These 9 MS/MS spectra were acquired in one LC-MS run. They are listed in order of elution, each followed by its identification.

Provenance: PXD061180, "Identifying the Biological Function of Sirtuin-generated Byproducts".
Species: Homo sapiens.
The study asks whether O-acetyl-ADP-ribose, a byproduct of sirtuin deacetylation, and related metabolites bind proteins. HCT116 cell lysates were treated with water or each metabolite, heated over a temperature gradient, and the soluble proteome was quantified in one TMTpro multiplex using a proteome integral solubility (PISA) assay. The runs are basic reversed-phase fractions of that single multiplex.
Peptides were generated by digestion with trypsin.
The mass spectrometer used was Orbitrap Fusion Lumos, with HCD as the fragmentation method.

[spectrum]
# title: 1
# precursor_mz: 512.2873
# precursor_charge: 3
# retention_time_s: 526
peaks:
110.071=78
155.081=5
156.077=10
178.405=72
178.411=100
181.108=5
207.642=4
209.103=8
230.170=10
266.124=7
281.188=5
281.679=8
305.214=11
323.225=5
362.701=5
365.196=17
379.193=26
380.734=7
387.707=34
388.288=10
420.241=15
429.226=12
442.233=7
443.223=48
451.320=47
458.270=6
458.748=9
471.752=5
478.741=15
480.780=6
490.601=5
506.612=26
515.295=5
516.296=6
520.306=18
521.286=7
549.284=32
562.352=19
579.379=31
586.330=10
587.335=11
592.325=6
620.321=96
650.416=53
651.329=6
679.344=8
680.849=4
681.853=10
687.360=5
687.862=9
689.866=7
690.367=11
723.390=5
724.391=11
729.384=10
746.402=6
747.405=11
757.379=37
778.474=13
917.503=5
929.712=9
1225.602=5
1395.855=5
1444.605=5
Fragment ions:
Imm-H: 110.071
int(AH-CO): 181.108
int(AH): 209.103
int(HQ): 266.124
y2-NH3++: 281.679
intact tag: 305.214
b4++: 379.193
b1: 420.241
b5++: 443.223
y1: 451.320
y5++: 458.270
b6++: 478.741
precursor-NH3+++: 506.612
a2: 521.286
b2: 549.284
y2-NH3: 562.352
y2: 579.379
a3: 592.325
b3: 620.321
y3: 650.416
a4: 729.384
b4: 757.379
y4: 778.474
Match: [TMTpro]-DEAHQAQK[TMTpro] - very strong, 99%

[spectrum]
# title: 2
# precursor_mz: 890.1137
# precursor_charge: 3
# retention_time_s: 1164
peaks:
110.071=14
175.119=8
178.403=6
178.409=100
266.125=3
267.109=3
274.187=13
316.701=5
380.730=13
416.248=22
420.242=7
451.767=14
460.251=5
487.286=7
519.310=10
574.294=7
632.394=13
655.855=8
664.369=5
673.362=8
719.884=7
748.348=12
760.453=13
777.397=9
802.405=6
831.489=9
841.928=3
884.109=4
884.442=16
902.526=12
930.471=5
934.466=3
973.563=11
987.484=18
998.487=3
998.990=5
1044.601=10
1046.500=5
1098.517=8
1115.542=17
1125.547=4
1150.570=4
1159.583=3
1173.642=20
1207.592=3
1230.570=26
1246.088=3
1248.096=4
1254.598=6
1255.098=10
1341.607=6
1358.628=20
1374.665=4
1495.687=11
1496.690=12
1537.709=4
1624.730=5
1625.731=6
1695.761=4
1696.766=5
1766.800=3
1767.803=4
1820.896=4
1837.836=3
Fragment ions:
Imm-H: 110.071
y1: 175.119
int(HQ): 266.125
int(EH): 267.109
y2: 274.187
b1: 420.242
y4: 460.251
b2: 519.310
y5: 574.294
b3: 632.394
b10++: 655.855
y6: 673.362
b11++: 719.884
y13++: 748.348
b4: 760.453
b12++: 777.397
y7: 802.405
b5: 831.489
precursor-H2O+++: 884.109
precursor-NH3+++: 884.442
b6: 902.526
y8: 930.471
b7: 973.563
y9: 987.484
b16++: 998.487
b16++ iso1: 998.990
b8: 1044.601
y10-NH3: 1098.517
y10: 1115.542
b9: 1173.642
y11: 1230.570
y12-NH3: 1341.607
y12: 1358.628
y13: 1495.687
y13 iso1: 1496.690
y14: 1624.730
y14 iso1: 1625.731
y15: 1695.761
y15 iso1: 1696.766
y16: 1766.800
y16 iso1: 1767.803
y17: 1837.836
Match: [TMTpro]-DVLQAAAAEHQDQGQEVNGEVR - very strong, 99%

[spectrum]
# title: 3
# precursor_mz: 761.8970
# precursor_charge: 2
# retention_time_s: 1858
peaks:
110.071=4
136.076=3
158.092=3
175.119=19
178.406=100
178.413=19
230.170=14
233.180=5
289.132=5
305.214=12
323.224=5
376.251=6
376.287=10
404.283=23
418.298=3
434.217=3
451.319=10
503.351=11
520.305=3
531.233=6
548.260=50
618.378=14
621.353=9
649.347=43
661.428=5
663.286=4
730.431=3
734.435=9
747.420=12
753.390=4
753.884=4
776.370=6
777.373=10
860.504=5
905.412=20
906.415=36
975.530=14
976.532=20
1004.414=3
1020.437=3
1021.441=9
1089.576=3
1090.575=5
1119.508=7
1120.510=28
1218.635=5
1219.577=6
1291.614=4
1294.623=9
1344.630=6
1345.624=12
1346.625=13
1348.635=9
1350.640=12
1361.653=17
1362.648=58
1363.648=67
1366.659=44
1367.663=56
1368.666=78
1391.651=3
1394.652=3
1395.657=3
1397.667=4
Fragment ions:
y1-NH3: 158.092
y1: 175.119
y2-NH3: 289.132
intact tag: 305.214
a1: 376.287
b1: 404.283
y3: 434.217
b2: 503.351
y4-NH3: 531.233
y4: 548.260
b3: 618.378
y5: 663.286
b4: 747.420
y6: 776.370
b5: 860.504
y7: 905.412
b6: 975.530
y8: 1020.437
b7: 1089.576
y9: 1119.508
Match: [TMTpro]-VVDELDNQMR - very strong, 99%

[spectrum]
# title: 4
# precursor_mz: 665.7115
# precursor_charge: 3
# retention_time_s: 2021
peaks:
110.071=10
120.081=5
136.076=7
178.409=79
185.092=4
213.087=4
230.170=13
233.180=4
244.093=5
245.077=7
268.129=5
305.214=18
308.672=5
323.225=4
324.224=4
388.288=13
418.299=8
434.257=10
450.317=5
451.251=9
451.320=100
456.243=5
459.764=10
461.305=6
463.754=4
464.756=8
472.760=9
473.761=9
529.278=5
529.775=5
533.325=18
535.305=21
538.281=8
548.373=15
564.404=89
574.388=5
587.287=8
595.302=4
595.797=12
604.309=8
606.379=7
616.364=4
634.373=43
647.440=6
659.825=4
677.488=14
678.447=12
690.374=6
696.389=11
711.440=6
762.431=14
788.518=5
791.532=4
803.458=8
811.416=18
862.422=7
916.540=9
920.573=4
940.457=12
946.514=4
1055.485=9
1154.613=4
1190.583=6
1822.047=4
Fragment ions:
Imm-H: 110.071
intact tag: 305.214
b3++: 308.672
y1: 451.320
b6-H2O++: 463.754
b6++: 472.760
b7-H2O++: 529.278
b7-H2O++ iso1: 529.775
b7++: 538.281
y2: 564.404
y4: 678.447
y5: 791.532
y6: 920.573
Match: [TMTpro]-SHSITNMEIGGLK[TMTpro] - very strong, 99%

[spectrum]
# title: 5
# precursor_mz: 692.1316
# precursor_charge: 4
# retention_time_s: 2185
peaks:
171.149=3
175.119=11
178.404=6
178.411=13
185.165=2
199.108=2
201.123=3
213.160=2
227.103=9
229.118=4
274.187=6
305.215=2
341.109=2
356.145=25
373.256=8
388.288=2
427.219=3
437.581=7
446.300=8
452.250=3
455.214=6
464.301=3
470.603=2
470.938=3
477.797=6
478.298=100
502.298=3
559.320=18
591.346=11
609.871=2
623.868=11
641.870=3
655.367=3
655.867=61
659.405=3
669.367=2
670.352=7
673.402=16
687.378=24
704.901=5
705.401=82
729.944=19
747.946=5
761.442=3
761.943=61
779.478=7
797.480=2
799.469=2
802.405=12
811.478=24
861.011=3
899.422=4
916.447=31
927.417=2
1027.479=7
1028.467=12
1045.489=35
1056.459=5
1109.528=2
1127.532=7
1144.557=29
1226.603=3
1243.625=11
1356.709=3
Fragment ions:
y1: 175.119
int(VL-CO): 185.165
int(PE-CO): 199.108
int(EV-CO): 201.123
int(VL): 213.160
int(PE): 227.103
int(EV): 229.118
y2: 274.187
intact tag: 305.215
int(PEE): 356.145
y3: 373.256
b1: 452.250
int(PEEV): 455.214
b3++: 478.298
y4: 502.298
y5: 559.320
b5++: 591.346
b6++: 655.867
int(K[TMTpro]PE): 659.405
y6-H2O: 669.367
y6-NH3: 670.352
y6: 687.378
b7++: 705.401
b8++: 761.943
y7: 802.405
b9++: 811.478
b10++: 861.011
y8-NH3: 899.422
y8: 916.447
y9-H2O: 1027.479
y9-NH3: 1028.467
y9: 1045.489
y10-NH3: 1127.532
y10: 1144.557
y11-NH3: 1226.603
y11: 1243.625
y12: 1356.709
Match: [TMTpro]-M[Oxidation]AK[TMTpro]PEEVLVVENDQGEVVR - very strong, 99%

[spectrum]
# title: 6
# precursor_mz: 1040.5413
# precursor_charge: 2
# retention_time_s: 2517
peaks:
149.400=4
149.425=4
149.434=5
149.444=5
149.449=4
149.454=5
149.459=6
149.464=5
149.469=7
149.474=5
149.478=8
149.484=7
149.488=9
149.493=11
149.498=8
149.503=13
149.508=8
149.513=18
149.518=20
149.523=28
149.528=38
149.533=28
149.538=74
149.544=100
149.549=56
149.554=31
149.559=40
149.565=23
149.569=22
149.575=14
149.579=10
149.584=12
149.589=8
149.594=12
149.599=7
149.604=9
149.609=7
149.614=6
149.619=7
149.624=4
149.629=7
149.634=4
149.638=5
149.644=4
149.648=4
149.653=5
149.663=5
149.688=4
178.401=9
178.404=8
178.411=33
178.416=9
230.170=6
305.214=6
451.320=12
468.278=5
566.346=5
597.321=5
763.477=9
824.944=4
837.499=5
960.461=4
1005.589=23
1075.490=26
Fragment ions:
intact tag: 305.214
y1: 451.320
b1: 468.278
y2: 566.346
b2: 597.321
y5: 837.499
b5: 960.461
y7: 1005.589
b6: 1075.490
Match: [TMTpro]-YESFEDPAGTIDK[TMTpro] - strong, 90%

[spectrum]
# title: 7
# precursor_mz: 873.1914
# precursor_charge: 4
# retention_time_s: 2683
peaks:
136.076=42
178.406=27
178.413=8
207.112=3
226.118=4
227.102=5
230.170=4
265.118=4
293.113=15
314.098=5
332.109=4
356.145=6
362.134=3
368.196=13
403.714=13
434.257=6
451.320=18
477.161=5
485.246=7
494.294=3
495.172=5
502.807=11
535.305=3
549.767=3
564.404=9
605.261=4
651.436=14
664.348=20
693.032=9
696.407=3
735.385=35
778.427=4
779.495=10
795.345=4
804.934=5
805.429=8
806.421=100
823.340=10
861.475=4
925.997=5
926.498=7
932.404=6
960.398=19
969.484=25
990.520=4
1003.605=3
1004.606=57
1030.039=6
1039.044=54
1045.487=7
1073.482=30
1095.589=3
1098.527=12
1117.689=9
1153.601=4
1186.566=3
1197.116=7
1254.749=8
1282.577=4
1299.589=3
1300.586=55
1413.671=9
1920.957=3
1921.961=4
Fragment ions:
Imm-Y: 136.076
int(PQ): 226.118
int(PE): 227.102
int(YE-CO): 265.118
int(YE): 293.113
int(ESD-H2O): 314.098
int(ESD): 332.109
int(PEE): 356.145
b1: 434.257
y1: 451.320
y6-NH3++: 494.294
int(YESD): 495.172
y6++: 502.807
b2: 535.305
y2: 564.404
y3: 651.436
b3: 664.348
y15+++: 693.032
y9++: 696.407
b4: 735.385
a5: 778.427
y4: 779.495
y11++: 804.934
y11++ iso1: 805.429
b5: 806.421
y12++: 861.475
y13++: 925.997
y13++ iso1: 926.498
b6: 969.484
y14++: 990.520
y6: 1004.606
y15-H2O++: 1030.039
y15++: 1039.044
y16++: 1095.589
b7: 1098.527
y7: 1117.689
y8: 1254.749
b9-H2O: 1282.577
b9: 1300.586
b10: 1413.671
Match: [TMTpro]-ETEAAYESDIPEELC[Carbamidomethyl]GHHLPQQSLK[TMTpro] - very strong, 99%

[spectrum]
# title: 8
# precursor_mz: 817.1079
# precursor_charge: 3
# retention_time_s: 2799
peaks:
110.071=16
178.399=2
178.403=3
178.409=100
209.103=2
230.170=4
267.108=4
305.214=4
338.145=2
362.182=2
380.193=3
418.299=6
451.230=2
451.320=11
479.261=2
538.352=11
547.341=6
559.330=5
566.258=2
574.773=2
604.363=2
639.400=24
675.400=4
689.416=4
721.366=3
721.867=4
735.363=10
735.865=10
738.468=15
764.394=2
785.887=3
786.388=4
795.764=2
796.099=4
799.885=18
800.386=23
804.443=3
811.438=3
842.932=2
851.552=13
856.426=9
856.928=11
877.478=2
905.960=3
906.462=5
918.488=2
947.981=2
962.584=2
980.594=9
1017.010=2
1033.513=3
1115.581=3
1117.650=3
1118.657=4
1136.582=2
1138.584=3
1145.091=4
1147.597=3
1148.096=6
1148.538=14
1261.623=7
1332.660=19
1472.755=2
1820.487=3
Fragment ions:
Imm-H: 110.071
int(AH): 209.103
int(HE): 267.108
intact tag: 305.214
int(AHE): 338.145
int(HEL-H2O): 362.182
int(HEL): 380.193
b1: 418.299
int(LAHE): 451.230
y1: 451.320
int(HELV): 479.261
y2: 538.352
b2: 547.341
y7++: 559.330
y3: 639.400
b3: 675.400
b10++: 735.363
b10++ iso1: 735.865
y4: 738.468
b11++: 799.885
b11++ iso1: 800.386
b4: 804.443
precursor-NH3+++: 811.438
y5: 851.552
b12++: 856.426
b12++ iso1: 856.928
b13++: 905.960
b13++ iso1: 906.462
b5: 918.488
y6-H2O: 962.584
y6: 980.594
b6: 1033.513
y7: 1117.650
b7: 1148.538
b8: 1261.623
b9: 1332.660
Match: [TMTpro]-LEQENDDLAHELVTSK[TMTpro] - very strong, 99%

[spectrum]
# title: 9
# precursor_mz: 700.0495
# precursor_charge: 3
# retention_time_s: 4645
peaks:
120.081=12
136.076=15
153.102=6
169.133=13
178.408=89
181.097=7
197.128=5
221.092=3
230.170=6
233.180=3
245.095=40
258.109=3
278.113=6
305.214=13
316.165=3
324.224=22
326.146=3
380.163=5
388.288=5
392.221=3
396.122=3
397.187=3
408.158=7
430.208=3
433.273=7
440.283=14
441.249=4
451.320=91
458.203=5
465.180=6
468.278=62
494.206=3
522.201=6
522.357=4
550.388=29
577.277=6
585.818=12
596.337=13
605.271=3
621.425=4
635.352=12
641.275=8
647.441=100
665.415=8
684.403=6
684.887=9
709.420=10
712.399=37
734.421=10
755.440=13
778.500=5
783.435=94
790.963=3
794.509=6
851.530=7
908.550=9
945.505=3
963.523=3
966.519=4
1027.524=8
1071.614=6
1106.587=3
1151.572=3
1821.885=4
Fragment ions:
Imm-F: 120.081
Imm-Y: 136.076
int(PV-CO): 169.133
int(PV): 197.128
int(YG): 221.092
int(PM[Oxidation]): 245.095
int(YGG): 278.113
intact tag: 305.214
int(PFA): 316.165
y3++: 324.224
int(PM[Oxidation]Y): 408.158
a1: 440.283
y1: 451.320
int(PM[Oxidation]YG): 465.180
b1: 468.278
int(PM[Oxidation]YGG): 522.201
y2: 550.388
y3: 647.441
a3: 684.403
b3: 712.399
a4: 755.440
b4: 783.435
y4: 794.509
y5: 851.530
y6: 908.550
b6-CH4SO: 963.523
b6: 1027.524
y7: 1071.614
Match: [TMTpro]-YPFAPM[Oxidation]YGGFPVK[TMTpro] - very strong, 99%